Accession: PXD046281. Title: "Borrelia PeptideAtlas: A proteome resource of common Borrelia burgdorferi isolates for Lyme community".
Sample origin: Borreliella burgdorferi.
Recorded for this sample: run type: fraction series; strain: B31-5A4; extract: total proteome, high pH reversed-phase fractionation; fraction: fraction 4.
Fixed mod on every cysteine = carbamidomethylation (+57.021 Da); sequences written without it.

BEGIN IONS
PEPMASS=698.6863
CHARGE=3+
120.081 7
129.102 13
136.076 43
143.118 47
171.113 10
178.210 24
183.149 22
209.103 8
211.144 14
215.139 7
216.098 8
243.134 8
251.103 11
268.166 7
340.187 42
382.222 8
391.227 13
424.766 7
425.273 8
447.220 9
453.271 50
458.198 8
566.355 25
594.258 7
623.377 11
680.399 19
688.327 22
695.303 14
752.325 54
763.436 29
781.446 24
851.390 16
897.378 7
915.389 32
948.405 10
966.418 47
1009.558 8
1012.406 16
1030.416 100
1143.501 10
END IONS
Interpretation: GIPIEIINTIDYGTM[Oxidation]NGEK - 99%
Molecular formula: C91H148N22O32S; Mass error: +1.0 ppm; Order not shown by the fragments: G1-I2, I4-I6, I7-T9, N16-K19
Peak labels:
447.220: y4
594.258: y5
695.303: y6
752.325: y7
915.389: y8
458.198: y8++
1030.416: y9
1143.501: y10
171.113: b2
268.166: b3
623.377: b6
129.102: y1-H2O
688.327: y7-CH4SO
851.390: y8-CH4SO
897.378: y8-H2O
966.418: y9-CH4SO
1012.406: y9-H2O
143.118: a2
183.149: internal IP-CO
211.144: internal IP
215.139: internal TI
216.098: internal NT
243.134: internal IE
340.187: internal PIE
453.271: internal IPIE
566.355: internal PIEII
680.399: internal PIEIIN
136.076: immonium Y